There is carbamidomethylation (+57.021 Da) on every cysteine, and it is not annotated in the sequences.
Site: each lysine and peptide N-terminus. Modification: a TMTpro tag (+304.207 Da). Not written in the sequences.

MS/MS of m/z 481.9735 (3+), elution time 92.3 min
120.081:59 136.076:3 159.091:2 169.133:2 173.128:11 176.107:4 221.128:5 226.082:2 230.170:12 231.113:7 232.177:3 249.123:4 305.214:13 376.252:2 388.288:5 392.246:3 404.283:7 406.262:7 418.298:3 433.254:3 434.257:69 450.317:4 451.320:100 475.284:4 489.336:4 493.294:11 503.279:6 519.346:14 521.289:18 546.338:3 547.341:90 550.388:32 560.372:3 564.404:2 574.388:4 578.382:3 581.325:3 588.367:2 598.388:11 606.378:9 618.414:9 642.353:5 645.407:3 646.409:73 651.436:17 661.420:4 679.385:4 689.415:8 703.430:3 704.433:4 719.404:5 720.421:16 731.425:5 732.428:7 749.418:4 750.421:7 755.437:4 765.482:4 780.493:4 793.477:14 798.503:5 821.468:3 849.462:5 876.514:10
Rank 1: EIVFTVK (confidence 0.99)
Monoisotopic mass: 1442.8994 Da; Precursor error: -0.5 ppm; Intensity explained: 69%; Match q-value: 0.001; Source protein: Lathosterol oxidase (Sc5d, O88822); Observed mass: 1442.899 Da; Order taken from the database: none
Peak identities: 120.081 imm F, 221.128 FT-CO internal, 231.113 FT-H2O internal, 249.123 FT internal, 305.214 tag ion, 406.262 a_1, 434.257 b_1, 451.320 y_1, 519.346 a_2, 547.341 b_2, 550.388 y_2, 618.414 a_3, 646.409 b_3, 651.436 y_3, 765.482 a_4, 780.493 y_4-H2O, 793.477 b_4, 798.503 y_4, 876.514 b_5-H2O

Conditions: In terms of species, the sample is from Mus musculus. Experimental condition: material: chondrocytes; extract: total protein (unenriched); fraction: 01. The protein sample was treated with trypsin for digestion. The measurements were made on Orbitrap Fusion Lumos.